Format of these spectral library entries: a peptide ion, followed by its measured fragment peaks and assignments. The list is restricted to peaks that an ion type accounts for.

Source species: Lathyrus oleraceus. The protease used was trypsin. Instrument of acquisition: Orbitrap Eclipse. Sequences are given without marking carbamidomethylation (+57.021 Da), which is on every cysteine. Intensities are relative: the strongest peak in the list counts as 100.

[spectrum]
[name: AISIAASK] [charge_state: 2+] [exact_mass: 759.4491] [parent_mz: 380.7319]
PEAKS
1) 84.081 (Intensität 14) (imm K-17)
2) 86.096 (Intensität 100) (imm L/I)
3) 129.102 (Intensität 23) (y1-18)
4) 130.086 (Intensität 12) (y1-17)
5) 147.113 (Intensität 22) (y1)
6) 157.133 (Intensität 93) (a2)
7) 185.129 (Intensität 10) (b2)
8) 216.134 (Intensität 7) (y2-18)
9) 230.114 (Intensität 12) (internal AAS)
10) 234.145 (Intensität 30) (y2)
11) 254.150 (Intensität 5) (b3-18)
12) 272.161 (Intensität 27) (b3)
13) 305.182 (Intensität 19) (y3)
14) 343.199 (Intensität 7) (internal SIAA)
15) 358.209 (Intensität 3) (y4-18)
16) 376.219 (Intensität 31) (y4)
17) 489.303 (Intensität 6) (y5)
18) 558.325 (Intensität 3) (y6-18)
19) 576.335 (Intensität 46) (y6)
P(correct): 99%

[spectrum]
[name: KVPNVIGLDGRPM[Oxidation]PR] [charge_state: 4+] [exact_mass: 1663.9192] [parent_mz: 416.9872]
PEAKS
1) 175.119 (Intensität 9) (y1)
2) 255.145 (Intensität 5) (y2-17)
3) 272.172 (Intensität 3) (y2)
4) 311.172 (Intensität 42) (internal VPN)
5) 333.196 (Intensität 36) (y6-64^2)
6) 365.196 (Intensität 22) (y6^2)
7) 390.710 (Intensität 9) (y7-64^2)
8) 410.241 (Intensität 3) (internal VPNV)
9) 422.241 (Intensität 8) (b4-17)
10) 422.709 (Intensität 10) (y7^2)
11) 439.267 (Intensität 20) (b4)
12) 447.253 (Intensität 4) (y8-64^2)
13) 452.262 (Intensität 15) (y4-64)
14) 475.763 (Intensität 100) (y9-64^2)
15) 479.254 (Intensität 5) (y8^2)
16) 498.757 (Intensität 3) (y9-18^2)
17) 507.762 (Intensität 73) (y9^2)
18) 510.341 (Intensität 16) (a5)
19) 516.261 (Intensität 7) (y4)
20) 521.309 (Intensität 12) (b5-17)
21) 532.305 (Intensität 18) (y10-64^2)
22) 538.336 (Intensität 28) (b5)
23) 564.304 (Intensität 11) (y10^2)
24) 712.357 (Intensität 3) (y6-17)
25) 827.383 (Intensität 6) (y7-17)
P(correct): 99%